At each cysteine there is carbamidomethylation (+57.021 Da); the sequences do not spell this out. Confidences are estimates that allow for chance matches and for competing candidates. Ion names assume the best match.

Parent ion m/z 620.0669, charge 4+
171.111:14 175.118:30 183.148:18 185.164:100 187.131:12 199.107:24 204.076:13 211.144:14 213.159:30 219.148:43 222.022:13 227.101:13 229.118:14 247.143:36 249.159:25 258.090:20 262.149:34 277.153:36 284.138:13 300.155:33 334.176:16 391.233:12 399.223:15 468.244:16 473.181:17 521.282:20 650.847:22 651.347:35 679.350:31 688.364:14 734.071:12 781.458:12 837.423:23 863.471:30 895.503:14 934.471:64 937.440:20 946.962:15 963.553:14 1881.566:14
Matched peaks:
| m/z | ion |
|---|---|
| 175.118 | y1 +R |
| 262.149 | y2 +S |
| 651.347 | y5 +FLE |
| 837.423 | y6 +W |
| 934.471 | y7 +P |
| 213.159 | b2 +VI |
| 399.223 | b4 +AD |
| 185.164 | a2 |
| 300.155 | internal IAD |
Top candidate: VIADLVLNHTSDQHPWFLESR
Probability correct: 90%
Modifications: none
Calculated monoisotopic mass: 2476.2499 Da
Precursor error: -4.6 ppm
Intensity explained: 38%
Source protein: maltose alpha-D-glucosyltransferase (treS, A0A0K2GH45)
Taxon: Nitrospira moscoviensis
Order not fixed by the main ion series: V1-I2, A3-D4, L5-H14, F17-E19

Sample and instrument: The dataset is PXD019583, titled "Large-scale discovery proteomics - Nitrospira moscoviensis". Sampled organism(s): Nitrospira moscoviensis. Soluble proteins: bead/sonication lysis, TCA precipitation, urea, DTT/IAM, trypsin, high pH RP fractionation (8 fractions). Membranes: French press, ultracentrifugation, DDM solubilisation, LysC/trypsin/chymotrypsin digests, Oasis HLB. Nano-LC DDA on Q Exactive Plus, duplicate injections. Sample details: run type: fraction series; strain: M-1; genome: NZ_CP011801.1; material: cells; medium: NOB mineral salts medium with nitrite; setting: membrane bioreactor, steady state; extract: soluble protein fraction, high pH reversed-phase fractionated; fraction: high pH fraction 7. Peptides were produced with trypsin as the protease.